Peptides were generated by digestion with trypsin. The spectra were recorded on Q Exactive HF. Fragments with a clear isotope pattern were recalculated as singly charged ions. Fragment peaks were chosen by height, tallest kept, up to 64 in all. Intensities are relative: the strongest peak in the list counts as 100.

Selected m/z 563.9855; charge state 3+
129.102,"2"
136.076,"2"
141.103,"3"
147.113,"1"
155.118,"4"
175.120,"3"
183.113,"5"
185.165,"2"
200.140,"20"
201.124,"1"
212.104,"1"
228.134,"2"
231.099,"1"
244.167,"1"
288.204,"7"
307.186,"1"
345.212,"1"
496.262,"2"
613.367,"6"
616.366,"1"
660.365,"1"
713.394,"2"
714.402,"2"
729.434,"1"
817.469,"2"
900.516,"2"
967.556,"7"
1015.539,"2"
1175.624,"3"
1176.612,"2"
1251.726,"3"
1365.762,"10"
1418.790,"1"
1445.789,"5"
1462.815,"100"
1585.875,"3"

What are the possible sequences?
NIPNQRPGVTPVELR
Match confidence: 99%

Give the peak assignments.
y1+ 175.12
internal VT-H2O 183.11
a2+ 200.14
internal VT 201.12
internal PN 212.10
b2+ 228.13
y2+ 288.20
y5++ 307.19
internal PNQR 496.26
y5+ 613.37
y9+ 967.56
y11+ 1251.73
y12+ 1365.76
y13-NH3+ 1445.79
y13+ 1462.82

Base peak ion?
It is y13+ at m/z 1462.815: the last 13 residues (PNQRPGVTPVELR), charge 1+.